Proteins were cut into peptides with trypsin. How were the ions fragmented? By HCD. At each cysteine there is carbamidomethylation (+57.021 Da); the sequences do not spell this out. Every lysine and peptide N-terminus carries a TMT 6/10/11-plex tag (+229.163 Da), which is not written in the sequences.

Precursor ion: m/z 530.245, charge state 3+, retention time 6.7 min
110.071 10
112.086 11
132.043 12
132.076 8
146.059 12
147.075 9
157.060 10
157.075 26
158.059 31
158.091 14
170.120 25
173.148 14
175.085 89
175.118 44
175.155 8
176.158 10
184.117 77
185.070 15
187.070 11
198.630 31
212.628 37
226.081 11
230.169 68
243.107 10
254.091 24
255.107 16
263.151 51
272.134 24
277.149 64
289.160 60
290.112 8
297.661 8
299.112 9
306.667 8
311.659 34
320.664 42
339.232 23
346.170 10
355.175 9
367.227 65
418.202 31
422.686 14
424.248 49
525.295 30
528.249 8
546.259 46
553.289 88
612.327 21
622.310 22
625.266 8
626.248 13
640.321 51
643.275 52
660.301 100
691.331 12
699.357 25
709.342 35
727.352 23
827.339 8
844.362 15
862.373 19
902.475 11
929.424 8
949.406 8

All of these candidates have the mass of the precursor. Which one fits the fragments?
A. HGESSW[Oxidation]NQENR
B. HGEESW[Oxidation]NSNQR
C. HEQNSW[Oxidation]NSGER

A.

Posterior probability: 0.90
Matched peaks: 660.301 [y5] | 553.289 [b3] | 184.117 [b1++] | 230.169 [intact tag] | 367.227 [b1] | 277.149 [b3++] | 289.160 [y2] | 643.275 [y5-NH3] | 640.321 [b4] | 424.248 [b2] | 546.259 [y4] | 175.118 [y1] | 320.664 [b4++] | 212.628 [b2++] | 709.342 [b5-H2O] | 311.659 [b4-H2O++] | 418.202 [y3] | 525.295 [a3] | 699.357 [a5] | 272.134 [y2-NH3] | 339.232 [a1] | 727.352 [b5] | 622.310 [b4-H2O] | 612.327 [a4] | 862.373 [y6] | 844.362 [y6-H2O] | 422.686 [y6-H2O++] | 158.091 [y1-NH3] | 187.070 [internal GE] | 112.086 [Imm-R-NH3] | 110.071 [Imm-H] | 243.107 [internal NQ] | 355.175 [b5-H2O++] | 290.112 [internal SW[Oxidation]] | 949.406 [y7] | 929.424 [b6] | 528.249 [y4-H2O]